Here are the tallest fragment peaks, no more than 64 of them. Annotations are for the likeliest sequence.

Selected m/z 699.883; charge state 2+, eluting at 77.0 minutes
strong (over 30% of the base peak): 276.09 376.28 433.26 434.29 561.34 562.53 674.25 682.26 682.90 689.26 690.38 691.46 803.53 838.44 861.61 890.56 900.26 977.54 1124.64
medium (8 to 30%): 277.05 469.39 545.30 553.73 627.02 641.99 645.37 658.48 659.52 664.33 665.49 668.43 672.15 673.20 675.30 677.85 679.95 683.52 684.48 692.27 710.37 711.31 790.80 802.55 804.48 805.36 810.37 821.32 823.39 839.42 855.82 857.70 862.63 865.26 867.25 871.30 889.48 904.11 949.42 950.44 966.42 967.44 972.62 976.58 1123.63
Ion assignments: 276.09 is b2; 376.28 is y1; 433.26 is y2; 561.34 is y3; 562.53 is y8(2+); 689.26 is y4; 710.37 is b6; 802.55 is y5; 810.37 is a7; 821.32 is b7-NH3; 838.44 is b7; 889.48 is y6; 949.42 is b8-NH3; 950.44 is b8-NH3+i; 966.42 is b8; 976.58 is y7; 1123.63 is y8
Proposed peptide: FQFSSLQQGK(tmt)
Posterior probability: 99%
Chemical formula: C61[13C]4H100N15[15N]O18; Intensity explained: 35%; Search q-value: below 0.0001; Organism: Homo sapiens; Precursor neutral mass: 1397.751 Da; Order taken from the database: F1-Q2

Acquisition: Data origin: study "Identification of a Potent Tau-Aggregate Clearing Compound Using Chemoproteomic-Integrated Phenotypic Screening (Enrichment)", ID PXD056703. The analysed material came from Homo sapiens. Sample details: strain: SH-SY5Y; material: cell lysate; extract: streptavidin enrichment of probe-labelled proteins. The peptides result from digestion with trypsin. MS instrument: Orbitrap Fusion Lumos | fragmentation: CID. Fragment tolerance: 0.5 m/z.